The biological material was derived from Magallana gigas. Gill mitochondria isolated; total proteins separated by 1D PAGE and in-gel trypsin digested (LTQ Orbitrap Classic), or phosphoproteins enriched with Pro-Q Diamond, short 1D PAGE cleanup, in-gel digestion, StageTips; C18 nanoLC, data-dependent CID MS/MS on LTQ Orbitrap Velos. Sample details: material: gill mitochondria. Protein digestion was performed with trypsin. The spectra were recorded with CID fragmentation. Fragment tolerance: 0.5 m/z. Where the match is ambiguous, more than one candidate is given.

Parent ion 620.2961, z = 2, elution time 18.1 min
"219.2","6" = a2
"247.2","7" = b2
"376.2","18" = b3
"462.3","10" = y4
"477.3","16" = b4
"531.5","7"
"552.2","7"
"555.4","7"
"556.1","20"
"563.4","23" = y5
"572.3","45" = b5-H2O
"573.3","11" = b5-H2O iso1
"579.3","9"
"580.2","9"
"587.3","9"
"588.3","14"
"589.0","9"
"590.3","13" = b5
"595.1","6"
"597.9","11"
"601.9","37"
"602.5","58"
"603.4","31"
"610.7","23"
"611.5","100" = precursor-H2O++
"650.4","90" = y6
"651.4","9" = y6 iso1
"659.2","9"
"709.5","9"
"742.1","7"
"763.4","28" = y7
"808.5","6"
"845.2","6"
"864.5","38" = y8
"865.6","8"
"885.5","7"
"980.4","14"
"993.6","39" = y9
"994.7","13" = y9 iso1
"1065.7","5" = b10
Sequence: M[+15.9949]VETISTSEAR (confidence 99%)
Modified residues: oxidation on M1
Error: -2.9 ppm
Intensity explained: 59%
Backbone bonds with an ion: 7 of 10
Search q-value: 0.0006
Measured neutral mass: 1238.578 Da
Residues the ladder does not order: M1-V2, S8-A10